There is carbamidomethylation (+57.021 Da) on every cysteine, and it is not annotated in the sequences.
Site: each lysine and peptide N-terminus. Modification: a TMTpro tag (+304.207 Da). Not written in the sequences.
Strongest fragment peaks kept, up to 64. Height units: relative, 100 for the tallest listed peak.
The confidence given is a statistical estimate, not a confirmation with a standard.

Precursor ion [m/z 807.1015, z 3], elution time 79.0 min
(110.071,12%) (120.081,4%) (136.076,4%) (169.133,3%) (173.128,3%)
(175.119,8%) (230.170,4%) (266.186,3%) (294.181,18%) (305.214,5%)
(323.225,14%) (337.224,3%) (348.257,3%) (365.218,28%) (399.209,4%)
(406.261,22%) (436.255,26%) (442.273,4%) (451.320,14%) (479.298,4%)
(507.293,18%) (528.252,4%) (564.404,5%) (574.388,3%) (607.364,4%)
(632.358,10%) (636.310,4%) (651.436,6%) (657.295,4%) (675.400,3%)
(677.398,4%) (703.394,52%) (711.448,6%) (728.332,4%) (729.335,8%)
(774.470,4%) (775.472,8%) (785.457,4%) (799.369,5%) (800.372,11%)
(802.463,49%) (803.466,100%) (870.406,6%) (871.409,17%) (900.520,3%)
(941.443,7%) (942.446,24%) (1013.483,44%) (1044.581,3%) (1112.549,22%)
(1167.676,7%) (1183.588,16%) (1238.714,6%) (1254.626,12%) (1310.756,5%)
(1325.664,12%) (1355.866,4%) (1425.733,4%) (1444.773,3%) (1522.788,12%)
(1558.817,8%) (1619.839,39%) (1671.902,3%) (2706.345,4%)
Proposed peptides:
- TPEAVPPVAAAVAAAAAEESHR, probability 99%
Modified residues: only the fixed ones | Formula: C99[13C]7H172N28[15N]2O34 | Precursor mass error: -0.0 ppm | Explained intensity: 38% | Observed mass: 2418.283 Da | Order not shown by the fragments: P2-E3, P6-A13, S20-H21
Fragment matches: imm. H (110.071), y1 (175.119), int. VPP (294.181), cleaved tag (305.214), int. AVPP (365.218), y3 (399.209), b1 (406.261), int. PPVAA (436.255), int. PPVAAA (507.293), y4 (528.252), b3 (632.358), y5 (657.295), a4 (675.400), b4 (703.394), y6 (728.332), a5 (774.470), y7 (799.369), b5 (802.463), y8 (870.406), y9 (941.443)

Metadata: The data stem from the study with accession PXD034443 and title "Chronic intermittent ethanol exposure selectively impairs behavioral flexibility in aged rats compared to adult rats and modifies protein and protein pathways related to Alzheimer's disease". The sample derives from Rattus norvegicus. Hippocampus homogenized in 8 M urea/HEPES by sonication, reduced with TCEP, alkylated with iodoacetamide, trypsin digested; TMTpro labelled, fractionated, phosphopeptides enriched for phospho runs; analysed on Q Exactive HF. Sample details: material: hippocampus; time: aged (70 weeks old at start); tmt mix: ethanol gavage and water gavage rats; fraction: 21. Proteins were subjected to digestion with trypsin. MS used: Q Exactive HF.